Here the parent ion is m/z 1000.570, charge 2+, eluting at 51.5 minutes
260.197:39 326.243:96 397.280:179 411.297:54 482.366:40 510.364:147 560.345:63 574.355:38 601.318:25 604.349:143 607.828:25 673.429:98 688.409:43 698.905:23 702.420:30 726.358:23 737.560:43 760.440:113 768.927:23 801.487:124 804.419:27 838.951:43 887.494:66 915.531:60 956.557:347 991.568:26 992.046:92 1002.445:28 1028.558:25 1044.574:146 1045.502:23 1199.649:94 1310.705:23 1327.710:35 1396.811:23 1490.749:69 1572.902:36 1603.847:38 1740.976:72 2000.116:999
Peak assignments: y2 +IK = 260.197, y5 +C(cam)AL = 604.349, y7 +GV = 760.440, y9 +PV = 956.557, y11 +NE = 1199.649, y12 +Q = 1327.710, y13 +Y = 1490.749, y14 +L = 1603.847, y16^2 +VA = 887.494, b3 +ILV = 326.243, b4 +A = 397.280, b5 +L = 510.364, b6 +Y = 673.429, b7 +Q = 801.487, b8 +N = 915.531, b9 +E = 1044.574, p-18^2 = 991.568, p-17^2 = 992.046, p = 2000.116
Best candidate: ILVALYQNEPVGVC(cam)ALIK 99%
Modified residues: carbamidomethylation on C14
Elemental formula: C92H154N22O25S
Monoisotopic mass: 1999.1176 Da
Matched intensity: 80%
Cleavages seen: 11 of 17
Organism: Flavobacterium johnsoniae
Residues whose order the peaks leave open: P10-V11, G12-V13, C14-L16, I17-K18

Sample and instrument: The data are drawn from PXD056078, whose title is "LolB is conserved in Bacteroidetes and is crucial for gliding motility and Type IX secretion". The biological source of the sample is Flavobacterium johnsoniae. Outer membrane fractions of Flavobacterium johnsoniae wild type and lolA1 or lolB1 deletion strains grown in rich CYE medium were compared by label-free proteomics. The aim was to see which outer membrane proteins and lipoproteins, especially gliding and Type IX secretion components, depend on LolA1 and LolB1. Proteins were proteolysed with trypsin. Source instrument: timsTOF Pro.